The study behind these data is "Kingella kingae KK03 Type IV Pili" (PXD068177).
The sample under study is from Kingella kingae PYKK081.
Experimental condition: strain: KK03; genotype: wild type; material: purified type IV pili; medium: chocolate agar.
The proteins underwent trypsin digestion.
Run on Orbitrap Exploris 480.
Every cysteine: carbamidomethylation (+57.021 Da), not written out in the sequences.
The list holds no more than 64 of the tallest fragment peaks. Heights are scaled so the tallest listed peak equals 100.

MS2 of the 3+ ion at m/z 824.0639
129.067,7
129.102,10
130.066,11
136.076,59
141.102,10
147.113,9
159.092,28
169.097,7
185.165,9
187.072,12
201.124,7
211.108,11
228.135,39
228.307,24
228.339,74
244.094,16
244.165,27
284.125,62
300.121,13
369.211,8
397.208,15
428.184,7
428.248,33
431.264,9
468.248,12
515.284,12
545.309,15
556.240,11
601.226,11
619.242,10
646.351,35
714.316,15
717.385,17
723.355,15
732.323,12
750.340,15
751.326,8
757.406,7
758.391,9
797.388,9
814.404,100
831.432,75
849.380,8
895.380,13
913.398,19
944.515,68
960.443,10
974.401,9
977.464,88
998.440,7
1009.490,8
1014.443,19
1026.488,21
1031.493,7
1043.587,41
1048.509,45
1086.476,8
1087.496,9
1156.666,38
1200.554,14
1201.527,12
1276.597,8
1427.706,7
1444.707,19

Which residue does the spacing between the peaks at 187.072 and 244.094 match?
Observed difference: 57.022. Matching residue: glycine (G). Residue mass: 57.021.

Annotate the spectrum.
y1-H2O	129.10
immonium Y	136.08
internal PA-CO	141.10
y1	147.11
internal PA	169.10
b2	187.07
b3	244.09
y2	244.17
internal PAD	284.13
internal IPAD	397.21
y4	428.25
internal PADLA	468.25
y5	515.28
b6-H2O	619.24
b7-H2O	732.32
b7	750.34
y8-NH3	797.39
y8	814.40
b8-H2O	895.38
b8	913.40
y9-NH3	960.44
y9	977.46
b9	1026.49
y10-NH3	1031.49
y10	1048.51
y12	1276.60
y14-NH3	1427.71
y14	1444.71

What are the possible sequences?
EGGEYTLYIPADLAYGNQSPSPK (99%)
Probable co-eluting peptide: VQPSENQSSGWILVLNATNGGAVK (3+, m/z 823.76): b2 228.14, y5 431.26, y6 545.31, y7 646.35, y9 831.43, y10 944.52, y11 1043.59, y12 1156.67